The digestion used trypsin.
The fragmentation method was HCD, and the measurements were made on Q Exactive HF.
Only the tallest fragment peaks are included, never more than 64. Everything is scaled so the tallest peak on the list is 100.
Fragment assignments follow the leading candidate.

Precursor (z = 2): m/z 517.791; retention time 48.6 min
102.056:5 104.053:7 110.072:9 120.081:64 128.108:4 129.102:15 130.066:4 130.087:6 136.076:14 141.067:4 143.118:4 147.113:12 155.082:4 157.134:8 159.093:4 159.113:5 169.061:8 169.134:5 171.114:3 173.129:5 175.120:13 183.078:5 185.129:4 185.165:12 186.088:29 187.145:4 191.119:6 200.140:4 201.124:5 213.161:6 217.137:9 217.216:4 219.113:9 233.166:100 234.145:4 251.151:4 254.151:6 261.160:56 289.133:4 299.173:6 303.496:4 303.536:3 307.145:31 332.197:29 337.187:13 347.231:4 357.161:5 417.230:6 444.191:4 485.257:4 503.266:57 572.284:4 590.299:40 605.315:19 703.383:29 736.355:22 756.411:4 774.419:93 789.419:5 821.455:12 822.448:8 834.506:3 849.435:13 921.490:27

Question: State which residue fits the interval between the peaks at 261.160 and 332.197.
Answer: The gap comes to 71.037. The residue that fits is alanine (A), residue mass 71.037.

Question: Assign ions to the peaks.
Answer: y1 at 147.113 | y2 at 307.145 | y4 at 503.266 | y5 at 590.299 | y6 at 703.383 | y7 at 774.419 | y8 at 921.490 | b2 at 261.160 | b3 at 332.197 | y1-H2O at 129.102 | y1-NH3 at 130.087 | y2-H2O at 289.133 | y4-H2O at 485.257 | y5-H2O at 572.284 | y7-H2O at 756.411 | a2 at 233.166 | internal AL-CO at 157.134 | internal LS-CO at 173.129 | internal AL at 185.129 | internal FA-CO at 191.119 | internal LS at 201.124 | internal FA at 219.113 | internal PVC(cam) at 357.161 | internal SPVC(cam) at 444.191 | imm F at 120.081

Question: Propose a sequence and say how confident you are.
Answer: IFALSPVC(cam)K, confident
Probable co-eluting peptide: ANLMEELSK/2 at m/z 517.77, with b2 at 186.088 | y2 at 234.145 | b3 at 299.173 | y3 at 347.231 | y5 at 605.315 | y6 at 736.355 | y7 at 849.435